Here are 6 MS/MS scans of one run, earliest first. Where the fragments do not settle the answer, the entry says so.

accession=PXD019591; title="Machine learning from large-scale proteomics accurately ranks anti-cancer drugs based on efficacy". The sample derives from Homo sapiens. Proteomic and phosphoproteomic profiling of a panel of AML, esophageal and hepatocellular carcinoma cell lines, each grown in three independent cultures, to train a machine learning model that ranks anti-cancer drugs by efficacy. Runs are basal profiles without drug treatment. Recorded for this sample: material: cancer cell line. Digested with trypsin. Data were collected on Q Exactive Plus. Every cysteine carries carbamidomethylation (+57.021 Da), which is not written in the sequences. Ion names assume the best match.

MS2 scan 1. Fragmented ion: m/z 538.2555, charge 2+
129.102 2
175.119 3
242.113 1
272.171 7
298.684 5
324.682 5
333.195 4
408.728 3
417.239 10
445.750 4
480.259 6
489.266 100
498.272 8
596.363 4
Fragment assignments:
m/z 175.119: y1
m/z 272.171: y2
m/z 596.363: y5
m/z 298.684: y5++
m/z 242.113: b3
m/z 333.195: y6-H3PO4++
m/z 417.239: y8-H3PO4++
m/z 445.750: y9-H3PO4++
m/z 489.266: precursor-H3PO4++
Ranked matches:
  SGPAS[+79.9663]PARPR, 99%
Error: -0.7 ppm; Protein: ATPase family AAA domain-containing protein 2 (ATAD2, Q6PL18); Species: Homo sapiens; Measured neutral mass: 1074.496 Da

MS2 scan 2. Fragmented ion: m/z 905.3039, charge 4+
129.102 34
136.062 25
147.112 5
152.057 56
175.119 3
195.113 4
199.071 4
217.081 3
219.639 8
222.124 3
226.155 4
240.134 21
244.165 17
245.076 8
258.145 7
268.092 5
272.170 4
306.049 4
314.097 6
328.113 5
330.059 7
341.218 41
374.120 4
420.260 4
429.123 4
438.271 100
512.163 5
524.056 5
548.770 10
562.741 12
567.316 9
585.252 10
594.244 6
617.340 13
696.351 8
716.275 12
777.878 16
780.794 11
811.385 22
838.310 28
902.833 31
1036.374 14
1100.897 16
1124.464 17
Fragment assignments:
m/z 147.112: y1
m/z 244.165: y2
m/z 341.218: y3
m/z 438.271: y4
m/z 219.639: y4++
m/z 567.316: y5
m/z 696.351: y6
m/z 811.385: y7
m/z 258.145: b2
m/z 585.252: b5
m/z 594.244: b10++
m/z 716.275: b12++
m/z 780.794: b13++
m/z 838.310: b14++
m/z 902.833: b15++
m/z 129.102: y1-H2O
m/z 226.155: y2-H2O
m/z 420.260: y4-H2O
m/z 1124.464: y10-H3PO4
m/z 562.741: y10-H3PO4++
m/z 240.134: b2-H2O
m/z 195.113: int PP
m/z 217.081: int DE-CO
m/z 245.076: int DE
m/z 328.113: int PDD
m/z 374.120: int EDE
Ranked matches:
  KEPDDSRDEDEDEDES[+79.9663]S[+79.9663]EEDS[+79.9663]EDEEPPPK, 95%
Error: +1.5 ppm; Protein: Heterochromatin protein 1-binding protein 3 (HP1BP3, Q5SSJ5); Species: Homo sapiens; Measured neutral mass: 3617.186 Da

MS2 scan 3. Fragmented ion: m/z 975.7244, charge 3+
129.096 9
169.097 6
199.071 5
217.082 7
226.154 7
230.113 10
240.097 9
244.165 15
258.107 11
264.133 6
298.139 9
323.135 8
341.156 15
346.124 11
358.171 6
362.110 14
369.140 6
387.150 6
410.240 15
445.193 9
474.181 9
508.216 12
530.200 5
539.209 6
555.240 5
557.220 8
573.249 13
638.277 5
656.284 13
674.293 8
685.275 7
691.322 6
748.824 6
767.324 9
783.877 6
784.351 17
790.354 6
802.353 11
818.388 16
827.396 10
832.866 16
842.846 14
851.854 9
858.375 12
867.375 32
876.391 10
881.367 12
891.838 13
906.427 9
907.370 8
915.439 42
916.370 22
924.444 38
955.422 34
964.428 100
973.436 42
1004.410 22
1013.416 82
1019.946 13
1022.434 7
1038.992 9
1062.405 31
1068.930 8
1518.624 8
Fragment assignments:
m/z 244.165: y2
m/z 508.216: y4
m/z 1062.405: y20++
m/z 445.193: b4
m/z 573.249: b5
m/z 674.293: b6
m/z 802.353: b7
m/z 226.154: y2-H2O
m/z 410.240: y4-H3PO4
m/z 790.354: y7-H3PO4
m/z 748.824: y15-H3PO4++
m/z 832.866: y17-H3PO4++
m/z 916.370: y18-H3PO4++
m/z 1013.416: y20-H3PO4++
m/z 169.097: b2-H2O
m/z 298.139: b3-H2O
m/z 555.240: b5-H2O
m/z 656.284: b6-H2O
m/z 784.351: b7-H2O
m/z 346.124: int SEE
m/z 358.171: int QTQ
m/z 362.110: int PPS[+79.9663]
m/z 369.140: int EEQ-H2O
m/z 387.150: int EEQ
m/z 474.181: int SEEQ
m/z 530.200: int PPS[+79.9663]PA
Ranked matches:
  VSEEQTQPPS[+79.9663]PAGAGMSTAMGRS[+79.9663]PS[+79.9663]PK, 75%
  VSEEQTQPPS[+79.9663]PAGAGMS[+79.9663]TAMGRSPS[+79.9663]PK, 5%
Protein: Gamma-interferon-inducible protein 16 (IFI16, Q16666); Species: Homo sapiens; Measured neutral mass: 2924.151 Da

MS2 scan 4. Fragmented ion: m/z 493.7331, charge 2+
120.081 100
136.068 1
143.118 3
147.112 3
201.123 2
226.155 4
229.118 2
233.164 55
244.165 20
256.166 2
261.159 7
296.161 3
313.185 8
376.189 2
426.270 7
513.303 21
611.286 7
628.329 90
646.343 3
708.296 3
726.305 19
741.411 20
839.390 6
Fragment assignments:
m/z 147.112: y1
m/z 244.165: y2
m/z 611.286: y5
m/z 726.305: y6
m/z 839.390: y7
m/z 261.159: b2
m/z 376.189: b3
m/z 226.155: y2-H2O
m/z 313.185: y3-H3PO4
m/z 426.270: y4-H3PO4
m/z 513.303: y5-H3PO4
m/z 628.329: y6-H3PO4
m/z 708.296: y6-H2O
m/z 741.411: y7-H3PO4
m/z 233.164: a2
m/z 201.123: int SI
m/z 229.118: int LD
m/z 120.081: imm. F
Ranked matches:
  FLDSIS[+79.9663]PK, 98%
Error: -0.5 ppm; Protein: Zinc finger protein 800 (ZNF800, Q2TB10); Species: Homo sapiens; Measured neutral mass: 985.452 Da

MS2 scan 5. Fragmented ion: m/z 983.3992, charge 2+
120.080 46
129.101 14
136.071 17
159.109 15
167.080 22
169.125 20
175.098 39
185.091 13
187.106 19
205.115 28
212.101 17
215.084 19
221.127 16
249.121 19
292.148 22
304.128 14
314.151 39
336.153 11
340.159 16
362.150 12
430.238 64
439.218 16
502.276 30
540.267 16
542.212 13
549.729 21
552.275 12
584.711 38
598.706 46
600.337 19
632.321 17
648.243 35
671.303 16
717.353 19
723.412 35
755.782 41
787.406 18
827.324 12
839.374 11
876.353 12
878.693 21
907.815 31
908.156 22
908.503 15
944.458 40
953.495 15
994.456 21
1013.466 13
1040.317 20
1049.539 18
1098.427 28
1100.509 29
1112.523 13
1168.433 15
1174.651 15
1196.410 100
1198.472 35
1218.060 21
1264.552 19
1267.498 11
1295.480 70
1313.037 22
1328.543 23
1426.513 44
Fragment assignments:
m/z 205.115: y2
m/z 292.148: y3
m/z 439.218: y4
m/z 540.267: y5
m/z 671.303: y6
m/z 1040.317: b9
m/z 1196.410: b11
m/z 598.706: b11++
m/z 1295.480: b12
m/z 648.243: b12++
m/z 1426.513: b13
m/z 187.106: y2-H2O
m/z 827.324: b8-H3PO4
m/z 1098.427: b11-H3PO4
m/z 549.729: b11-H3PO4++
m/z 1328.543: b13-H3PO4
m/z 755.782: b14-NH3++
m/z 336.153: int TFS
m/z 120.080: imm. F
Ranked matches:
  AGDRNS[+79.9663]EDDGVVMTFSSV, 90%
Error: +0.8 ppm; Protein: Protein AATF (AATF, Q9NY61); Species: Homo sapiens; Measured neutral mass: 1964.784 Da

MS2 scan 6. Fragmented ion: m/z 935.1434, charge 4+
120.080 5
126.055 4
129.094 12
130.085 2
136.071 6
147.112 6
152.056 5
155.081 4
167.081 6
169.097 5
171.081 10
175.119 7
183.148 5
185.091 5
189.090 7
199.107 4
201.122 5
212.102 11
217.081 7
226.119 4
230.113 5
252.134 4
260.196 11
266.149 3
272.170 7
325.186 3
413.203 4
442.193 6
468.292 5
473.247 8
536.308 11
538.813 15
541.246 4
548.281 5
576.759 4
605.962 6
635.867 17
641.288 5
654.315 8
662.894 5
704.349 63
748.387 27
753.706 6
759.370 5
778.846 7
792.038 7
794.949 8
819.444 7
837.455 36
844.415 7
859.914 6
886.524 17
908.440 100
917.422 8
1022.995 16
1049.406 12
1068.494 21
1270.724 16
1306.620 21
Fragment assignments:
m/z 147.112: y1
m/z 260.196: y2
m/z 536.308: y4
m/z 748.387: y6
m/z 859.914: y14++
m/z 908.440: y15++
m/z 605.962: y15+++
m/z 1022.995: y17++
m/z 217.081: b2
m/z 130.085: y1-NH3
m/z 189.090: a2
m/z 120.080: imm. F
Ranked matches:
  TDPS[+79.9663]LDLHS[+79.9663]LSS[+79.9663]AETQPAQEELREDPDFEIK, 25%
  TDPS[+79.9663]LDLHSLS[+79.9663]S[+79.9663]AETQPAQEELREDPDFEIK, 20%
  TDPS[+79.9663]LDLHS[+79.9663]LS[+79.9663]SAETQPAQEELREDPDFEIK, 20%
  TDPSLDLHS[+79.9663]LS[+79.9663]S[+79.9663]AETQPAQEELREDPDFEIK, 10%
Measured neutral mass: 3736.544 Da